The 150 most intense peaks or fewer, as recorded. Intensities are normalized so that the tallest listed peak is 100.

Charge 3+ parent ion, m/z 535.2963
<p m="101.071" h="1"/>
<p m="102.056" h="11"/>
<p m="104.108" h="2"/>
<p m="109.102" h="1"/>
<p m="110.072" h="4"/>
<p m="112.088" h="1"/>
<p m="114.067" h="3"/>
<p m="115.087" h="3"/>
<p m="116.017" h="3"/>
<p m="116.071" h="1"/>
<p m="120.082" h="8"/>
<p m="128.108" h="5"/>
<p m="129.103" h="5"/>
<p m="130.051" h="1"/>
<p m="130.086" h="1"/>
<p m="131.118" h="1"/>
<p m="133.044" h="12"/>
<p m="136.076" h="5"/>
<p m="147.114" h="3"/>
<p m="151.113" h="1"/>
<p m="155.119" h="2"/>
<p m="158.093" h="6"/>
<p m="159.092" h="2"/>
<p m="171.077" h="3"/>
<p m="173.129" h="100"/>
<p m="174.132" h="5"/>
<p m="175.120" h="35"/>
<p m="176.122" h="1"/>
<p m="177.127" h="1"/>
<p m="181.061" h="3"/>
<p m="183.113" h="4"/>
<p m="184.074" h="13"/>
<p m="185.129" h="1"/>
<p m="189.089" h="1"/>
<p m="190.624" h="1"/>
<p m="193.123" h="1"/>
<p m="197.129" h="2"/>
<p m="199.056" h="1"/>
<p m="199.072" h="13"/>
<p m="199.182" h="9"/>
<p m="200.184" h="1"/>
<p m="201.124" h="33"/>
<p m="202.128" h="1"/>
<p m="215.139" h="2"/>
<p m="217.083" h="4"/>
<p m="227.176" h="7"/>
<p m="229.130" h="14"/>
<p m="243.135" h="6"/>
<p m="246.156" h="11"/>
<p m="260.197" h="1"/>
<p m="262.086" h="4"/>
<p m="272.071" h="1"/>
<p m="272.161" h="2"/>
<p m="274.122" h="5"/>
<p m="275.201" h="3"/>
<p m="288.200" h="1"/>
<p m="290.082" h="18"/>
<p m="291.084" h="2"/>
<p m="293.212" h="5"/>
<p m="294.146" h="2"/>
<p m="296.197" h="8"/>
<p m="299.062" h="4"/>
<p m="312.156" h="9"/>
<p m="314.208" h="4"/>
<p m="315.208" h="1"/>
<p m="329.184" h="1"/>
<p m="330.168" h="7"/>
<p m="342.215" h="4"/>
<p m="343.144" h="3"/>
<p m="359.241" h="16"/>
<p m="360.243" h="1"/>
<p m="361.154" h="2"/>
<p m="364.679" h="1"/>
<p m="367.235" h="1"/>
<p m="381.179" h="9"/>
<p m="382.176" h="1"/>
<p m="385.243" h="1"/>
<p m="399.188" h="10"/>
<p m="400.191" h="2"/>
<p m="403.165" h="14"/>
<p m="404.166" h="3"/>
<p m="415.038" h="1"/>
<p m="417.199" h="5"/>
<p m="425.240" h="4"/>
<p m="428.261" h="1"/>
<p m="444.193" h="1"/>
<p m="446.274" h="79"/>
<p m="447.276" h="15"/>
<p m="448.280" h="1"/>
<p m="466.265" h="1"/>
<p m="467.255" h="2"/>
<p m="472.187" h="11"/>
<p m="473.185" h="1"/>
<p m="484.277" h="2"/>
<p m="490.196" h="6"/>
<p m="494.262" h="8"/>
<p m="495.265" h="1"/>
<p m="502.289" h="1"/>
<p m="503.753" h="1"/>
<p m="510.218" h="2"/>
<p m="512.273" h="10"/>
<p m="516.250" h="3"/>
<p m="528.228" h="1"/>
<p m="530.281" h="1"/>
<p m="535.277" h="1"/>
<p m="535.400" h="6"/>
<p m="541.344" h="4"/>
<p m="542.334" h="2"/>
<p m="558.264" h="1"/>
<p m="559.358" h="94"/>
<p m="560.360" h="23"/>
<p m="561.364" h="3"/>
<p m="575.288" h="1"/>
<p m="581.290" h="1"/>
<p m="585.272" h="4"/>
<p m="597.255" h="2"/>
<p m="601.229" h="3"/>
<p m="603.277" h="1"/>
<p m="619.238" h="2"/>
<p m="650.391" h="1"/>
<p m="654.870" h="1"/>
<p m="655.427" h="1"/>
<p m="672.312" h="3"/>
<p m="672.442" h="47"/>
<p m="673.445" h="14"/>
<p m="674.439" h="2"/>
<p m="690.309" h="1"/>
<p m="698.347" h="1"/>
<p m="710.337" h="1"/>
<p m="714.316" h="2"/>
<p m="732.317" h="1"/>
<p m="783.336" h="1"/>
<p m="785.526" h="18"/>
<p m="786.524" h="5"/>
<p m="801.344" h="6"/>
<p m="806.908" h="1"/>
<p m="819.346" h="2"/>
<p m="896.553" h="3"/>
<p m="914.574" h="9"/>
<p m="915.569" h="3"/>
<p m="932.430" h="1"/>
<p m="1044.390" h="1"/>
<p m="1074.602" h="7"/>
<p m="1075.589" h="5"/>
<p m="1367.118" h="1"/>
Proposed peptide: SIESLC[Carbamidomethyl]ELLLSIAR (confident, 99%)
Modifications: carbamidomethylation on C6
Precursor mass error: +1.2 ppm
Share of listed intensity explained: 79%
Bonds covered: 12 of 13
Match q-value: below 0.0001
Protein match: Ribosomal RNA-processing protein 12 (NCU01675, Q1K5H7)
Protein's organism: Neurospora crassa
Observed mass: 1602.867 Da
Order not fixed by the main ion series: S1-I2
Peak identities:
mz,ion
173.129,a2
559.358,y5
446.274,y4
672.442,y6
175.120,y1
201.124,b2
560.360,y5 M+1
785.526,y7
290.082,int(C[Carbamidomethyl]E)
359.241,y3
447.276,y4 M+1
403.165,int(LC[Carbamidomethyl]E)
673.445,y6 M+1
229.130,y2-NH3
199.072,int(ES-H2O)
133.044,Imm-C(cam)
102.056,Imm-E
246.156,y2
399.188,b4-H2O
512.273,b5-H2O
312.156,b3-H2O
914.574,y8
199.182,int(LL-CO)
296.197,int(LLS-H2O)
1074.602,y9
227.176,int(LL)
330.168,b3
243.135,int(IE)
158.093,y1-NH3
490.196,int(ESLC[Carbamidomethyl])
801.344,b7-H2O
786.524,y7 M+1
174.132,a2 M+1
417.199,b4
274.122,int(LC[Carbamidomethyl])
217.083,int(ES)
183.113,b2-H2O
342.215,y3-NH3
541.344,y5-H2O
262.086,int(C[Carbamidomethyl]E-CO)
314.208,int(LLS)
516.250,int(LC[Carbamidomethyl]EL)
896.553,y8-H2O
404.166,int(LC[Carbamidomethyl]E) M+1
561.364,y5 M+2
343.144,int(SLC[Carbamidomethyl]-H2O)
400.191,b4-H2O M+1
542.334,y5-NH3
291.084,int(C[Carbamidomethyl]E) M+1
272.161,int(SIA)
361.154,int(SLC[Carbamidomethyl])
215.139,int(IE-CO)
360.243,y3 M+1
112.088,Imm-R-NH3
690.309,b6
502.289,a5
189.089,int(ES-CO)
272.071,int(C[Carbamidomethyl]E-H2O)
428.261,y4-H2O
176.122,y1 M+1
448.280,y4 M+2
200.184,int(LL-CO) M+1
185.129,int(IA)
385.243,int(LSIA)
315.208,int(LLS) M+1
202.128,b2 M+1
530.281,b5

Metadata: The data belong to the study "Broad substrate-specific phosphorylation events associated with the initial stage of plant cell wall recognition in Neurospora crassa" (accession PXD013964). The sample material stems from Neurospora crassa. Conditions of this sample: strain: FGSC 2489; genotype: wild type; medium: Vogel's salts, pre-grown on 2% sucrose; treatment: D-xylose; dose: 2 mM; time: 2 minute. Enzyme used for proteolysis: trypsin. Data acquired on Q Exactive.